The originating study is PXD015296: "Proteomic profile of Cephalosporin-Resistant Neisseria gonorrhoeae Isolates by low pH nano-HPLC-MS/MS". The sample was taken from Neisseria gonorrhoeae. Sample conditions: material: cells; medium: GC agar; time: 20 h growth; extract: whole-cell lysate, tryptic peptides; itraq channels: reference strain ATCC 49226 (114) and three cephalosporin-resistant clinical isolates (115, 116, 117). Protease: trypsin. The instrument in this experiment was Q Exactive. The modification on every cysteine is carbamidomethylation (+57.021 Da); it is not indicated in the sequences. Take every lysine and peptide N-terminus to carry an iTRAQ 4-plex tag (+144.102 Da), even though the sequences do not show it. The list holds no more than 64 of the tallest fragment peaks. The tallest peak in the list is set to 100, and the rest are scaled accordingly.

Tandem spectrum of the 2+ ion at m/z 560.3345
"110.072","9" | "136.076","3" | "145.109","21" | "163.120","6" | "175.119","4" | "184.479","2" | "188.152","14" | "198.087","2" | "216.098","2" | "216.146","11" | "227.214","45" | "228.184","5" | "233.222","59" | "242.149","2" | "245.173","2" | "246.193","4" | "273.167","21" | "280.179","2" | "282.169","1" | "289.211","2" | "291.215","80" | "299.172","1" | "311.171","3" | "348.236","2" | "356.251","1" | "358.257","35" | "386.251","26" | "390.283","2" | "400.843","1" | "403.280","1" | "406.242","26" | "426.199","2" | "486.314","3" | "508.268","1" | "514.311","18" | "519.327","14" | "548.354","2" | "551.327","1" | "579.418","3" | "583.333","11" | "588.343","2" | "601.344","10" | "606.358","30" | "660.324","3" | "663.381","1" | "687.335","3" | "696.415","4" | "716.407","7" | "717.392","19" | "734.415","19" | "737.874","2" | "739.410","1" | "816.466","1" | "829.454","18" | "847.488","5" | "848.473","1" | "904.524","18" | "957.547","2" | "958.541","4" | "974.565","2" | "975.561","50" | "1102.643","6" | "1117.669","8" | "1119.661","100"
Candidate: AGIQSIDK
Chance of being right: 0.99
Modifications: only the fixed ones
Theoretical neutral mass: 1118.6539 Da
Measured neutral mass: 1118.654 Da
Identified fragments: 145.109 = cleaved tag | 188.152 = a1 | 198.087 = internal QS-H2O | 216.098 = internal QS | 216.146 = b1 | 242.149 = internal IQ | 245.173 = a2 | 273.167 = b2 | 291.215 = y1 | 299.172 = internal GIQ | 358.257 = a3 | 386.251 = b3 | 406.242 = y2 | 486.314 = a4 | 514.311 = b4 | 519.327 = y3 | 551.327 = prec-H2O^2 | 583.333 = b5-H2O | 588.343 = y4-H2O | 601.344 = b5 | 606.358 = y4 | 696.415 = b6-H2O | 716.407 = y5-H2O | 717.392 = y5-NH3 | 734.415 = y5 | 829.454 = b7 | 904.524 = y7 | 1119.661 = prec